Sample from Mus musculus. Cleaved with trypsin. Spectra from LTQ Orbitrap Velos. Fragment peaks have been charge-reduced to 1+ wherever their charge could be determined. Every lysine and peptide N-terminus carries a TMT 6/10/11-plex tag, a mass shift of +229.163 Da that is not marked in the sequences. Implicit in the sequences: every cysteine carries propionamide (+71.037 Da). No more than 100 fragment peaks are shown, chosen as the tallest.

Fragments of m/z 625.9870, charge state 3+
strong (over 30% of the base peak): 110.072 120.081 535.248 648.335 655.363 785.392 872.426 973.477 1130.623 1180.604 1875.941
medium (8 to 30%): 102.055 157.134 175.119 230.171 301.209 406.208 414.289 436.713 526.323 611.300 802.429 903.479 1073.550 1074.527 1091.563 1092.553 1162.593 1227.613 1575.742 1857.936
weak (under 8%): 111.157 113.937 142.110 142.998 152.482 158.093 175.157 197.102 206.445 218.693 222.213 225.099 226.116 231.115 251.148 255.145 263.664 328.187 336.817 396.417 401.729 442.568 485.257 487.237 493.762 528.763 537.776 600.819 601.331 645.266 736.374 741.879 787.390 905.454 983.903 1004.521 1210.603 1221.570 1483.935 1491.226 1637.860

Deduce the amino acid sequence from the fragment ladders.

The precursor is at m/z 625.9870, its charge is 3+, and its neutral mass is 1874.939 Da.

y ladder as read from the C-terminus, with water plus a proton (19.018) as the base:
y1 175.119: +156.101 = R
y ion 406.208: +231.089 = a gap that this step does not resolve
y ion 535.248: +129.040 = E
y ion 648.335: +113.087 = L/I
y ion 785.392: +137.057 = H
y ion 872.426: +87.034 = S
y ion 973.477: +101.051 = T
y ion 1074.527: +101.050 = T
y ion 1575.742: +501.215 = a gap that this step does not resolve
Beyond the last y ion, up to the whole peptide (MH+): 300.20 = A with the terminal +229.16

Reading from the N-terminal end, the b series starts at a proton (1.007):
b1 301.209: +300.202 = A with the terminal +229.16
b3 526.323: +225.114 = perhaps P + Q (order unknown)
b4 655.363: +129.040 = E
b5 802.429: +147.066 = F
b6 903.479: +101.050 = T
b7 1004.521: +101.042 = T
b8 1091.563: +87.042 = S

Sequence with mass gaps: A(225.114 Da)EFTTSHLE(231.089 Da)R. I and L are not distinguished.

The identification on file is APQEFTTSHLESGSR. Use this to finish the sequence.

225.114 = PQ (calculated 225.111)
231.089 = SGS (calculated 231.086)
Peptide mass: 1874.933 Da (calculated).

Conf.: 99%
Assigned peaks: [(175.119, "y1"), (406.208, "y4"), (535.248, "y5"), (648.335, "y6"), (785.392, "y7"), (872.426, "y8"), (436.713, "y8++"), (973.477, "y9"), (487.237, "y9++"), (1074.527, "y10"), (1221.570, "y11"), (611.300, "y11++"), (1575.742, "y14"), (301.209, "b1"), (526.323, "b3"), (655.363, "b4"), (802.429, "b5"), (903.479, "b6"), (1004.521, "b7"), (1091.563, "b8"), (158.093, "y1-NH3"), (528.763, "y10-H2O++"), (1073.550, "b8-H2O"), (1210.603, "b9-H2O"), (1875.941, "parent"), (197.102, "internal SH-CO"), (225.099, "internal SH"), (102.055, "immonium E"), (110.072, "immonium H"), (120.081, "immonium F"), (230.171, "intact tag")]